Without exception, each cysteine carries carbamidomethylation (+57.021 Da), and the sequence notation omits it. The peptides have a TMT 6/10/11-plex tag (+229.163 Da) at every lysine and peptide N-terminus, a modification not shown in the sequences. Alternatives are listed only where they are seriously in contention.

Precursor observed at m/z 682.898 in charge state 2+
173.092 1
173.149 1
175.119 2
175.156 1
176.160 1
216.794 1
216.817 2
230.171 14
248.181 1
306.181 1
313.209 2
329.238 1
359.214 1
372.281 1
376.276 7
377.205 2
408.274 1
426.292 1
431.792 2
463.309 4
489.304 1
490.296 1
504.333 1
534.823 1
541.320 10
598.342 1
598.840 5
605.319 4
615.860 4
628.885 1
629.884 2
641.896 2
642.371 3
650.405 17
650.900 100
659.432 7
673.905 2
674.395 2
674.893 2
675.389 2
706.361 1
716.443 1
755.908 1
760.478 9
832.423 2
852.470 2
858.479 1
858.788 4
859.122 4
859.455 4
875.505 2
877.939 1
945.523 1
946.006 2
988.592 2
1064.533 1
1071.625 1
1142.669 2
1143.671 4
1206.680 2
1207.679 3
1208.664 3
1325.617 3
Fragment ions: 650.900: precursor-CH4SO++, 230.171: intact tag, 541.320: b3-CH4SO+, 760.478: y5+, 659.432: y4+, 376.276: y1+, 463.309: y2+, 605.319: b3+, 642.371: b4-CH4SO+, 988.592: y7+, 377.205: b1+, 875.505: y6+, 706.361: b4+, 858.479: y6-NH3+, 490.296: b2+, 426.292: b2-CH4SO+
Sequences that fit:
  M[Oxidation]LDTPVSK, firm, 99%
Mods: oxidation on M1
Elemental formula: C54[13C]8H107N11[15N]2O18S
Backbone bonds with an ion: 6 of 7
Source protein: MIA SH3 domain ER export factor 3 (Mia3, A0ABK0LMS4)
Protein positions: 981-988
Species: Rattus norvegicus

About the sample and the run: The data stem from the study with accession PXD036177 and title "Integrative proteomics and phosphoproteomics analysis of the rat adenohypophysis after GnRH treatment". The sample under study is from Rattus norvegicus. Experimental condition: material: adenohypophysis; multiplexed conditions: negative control and GnRH (gonadorelin) treated. Digest: trypsin. Spectra from Q Exactive HF, fragmentation method HCD.